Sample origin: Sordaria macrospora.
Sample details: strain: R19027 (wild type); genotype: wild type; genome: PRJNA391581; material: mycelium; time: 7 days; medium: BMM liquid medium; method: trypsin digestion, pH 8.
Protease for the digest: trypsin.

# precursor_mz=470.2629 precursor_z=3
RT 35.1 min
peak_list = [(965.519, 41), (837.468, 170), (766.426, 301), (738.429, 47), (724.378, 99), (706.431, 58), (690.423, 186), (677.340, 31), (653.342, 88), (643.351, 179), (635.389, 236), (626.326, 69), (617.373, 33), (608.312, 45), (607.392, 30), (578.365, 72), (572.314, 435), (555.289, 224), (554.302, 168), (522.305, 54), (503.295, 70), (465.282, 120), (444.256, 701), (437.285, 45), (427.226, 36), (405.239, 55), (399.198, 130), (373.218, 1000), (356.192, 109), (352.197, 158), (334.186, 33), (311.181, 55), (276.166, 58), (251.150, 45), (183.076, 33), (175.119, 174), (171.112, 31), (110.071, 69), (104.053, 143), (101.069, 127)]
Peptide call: LTHLLGMAQAPTR (prob. 0.99)
Mods: none
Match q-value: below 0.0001
Protein: Eukaryotic translation initiation factor 3 subunit A (TIF32, A0A8S8ZVP5)
Position in protein: 395-407
Protein's organism: Sordaria macrospora
Observed mass: 1407.767 Da
Order taken from the database: L1-H3
Fragment ions: 175.12 is y1, 276.17 is y2, 373.22 is y3, 444.26 is y4, 572.31 is y5, 643.35 is y6, 352.20 is b3, 465.28 is b4, 578.37 is b5, 635.39 is b6, 766.43 is b7, 837.47 is b8, 965.52 is b9, 356.19 is y3-NH3, 427.23 is y4-NH3, 554.30 is y5-H2O, 555.29 is y5-NH3, 626.33 is y6-NH3, 334.19 is b3-H2O, 617.37 is b6-H2O, 437.29 is a4, 607.39 is a6, 738.43 is a7, 171.11 is internal-LG, 251.15 is internal-HL, 104.05 is Imm-M, 110.07 is Imm-H